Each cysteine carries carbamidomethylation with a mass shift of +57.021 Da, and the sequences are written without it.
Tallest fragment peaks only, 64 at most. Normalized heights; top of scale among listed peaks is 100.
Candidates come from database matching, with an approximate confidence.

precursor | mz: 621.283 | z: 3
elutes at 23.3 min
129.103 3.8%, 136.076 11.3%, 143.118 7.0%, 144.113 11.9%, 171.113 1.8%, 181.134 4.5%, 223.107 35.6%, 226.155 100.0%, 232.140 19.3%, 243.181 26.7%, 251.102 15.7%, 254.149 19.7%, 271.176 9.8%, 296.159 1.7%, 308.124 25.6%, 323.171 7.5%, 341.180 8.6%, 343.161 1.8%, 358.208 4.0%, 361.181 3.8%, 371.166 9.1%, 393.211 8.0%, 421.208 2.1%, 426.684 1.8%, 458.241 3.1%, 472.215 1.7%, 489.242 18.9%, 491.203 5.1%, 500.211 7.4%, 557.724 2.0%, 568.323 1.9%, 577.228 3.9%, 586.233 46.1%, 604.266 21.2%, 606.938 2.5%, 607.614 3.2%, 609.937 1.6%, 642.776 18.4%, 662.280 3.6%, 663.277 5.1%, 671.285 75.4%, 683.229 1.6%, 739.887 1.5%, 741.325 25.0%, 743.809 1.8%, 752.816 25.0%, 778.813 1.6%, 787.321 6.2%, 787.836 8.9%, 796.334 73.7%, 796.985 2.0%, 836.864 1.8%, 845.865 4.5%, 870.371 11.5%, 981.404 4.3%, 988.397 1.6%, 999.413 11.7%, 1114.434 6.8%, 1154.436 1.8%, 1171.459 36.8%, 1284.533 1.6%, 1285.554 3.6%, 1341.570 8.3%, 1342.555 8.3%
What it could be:
1. (+43.01)-KVSYGIGDEEHDQEGR (confidence 0.99)
Chemical formula: C76H116N24O31
Bonds covered: 14 of 15
Fragment ions:
232.140	y2
361.181	y3
489.242	y4
604.266	y5
741.325	y6
371.166	y6++
870.371	y7
999.413	y8
500.211	y8++
1114.434	y9
557.724	y9++
1171.459	y10
586.233	y10++
1284.533	y11
642.776	y11++
1341.570	y12
671.285	y12++
752.816	y13++
796.334	y14++
845.865	y15++
271.176	b2
358.208	b3
472.215	y4-NH3
426.684	y7-H2O++
981.404	y8-H2O
491.203	y8-H2O++
1154.436	y10-NH3
577.228	y10-H2O++
662.280	y12-H2O++
743.809	y13-H2O++
787.321	y14-H2O++
836.864	y15-H2O++
254.149	b2-NH3
341.180	b3-NH3
144.113	a1
243.181	a2
143.118	GI-CO internal
171.113	GI internal
223.107	SY-CO internal
251.102	SY internal
308.124	SYG internal
343.161	GIGD internal
421.208	SYGI internal
136.076	immonium Y

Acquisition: organism=Homo sapiens. Sample details: strain: LoVo. Precursors were fragmented using HCD.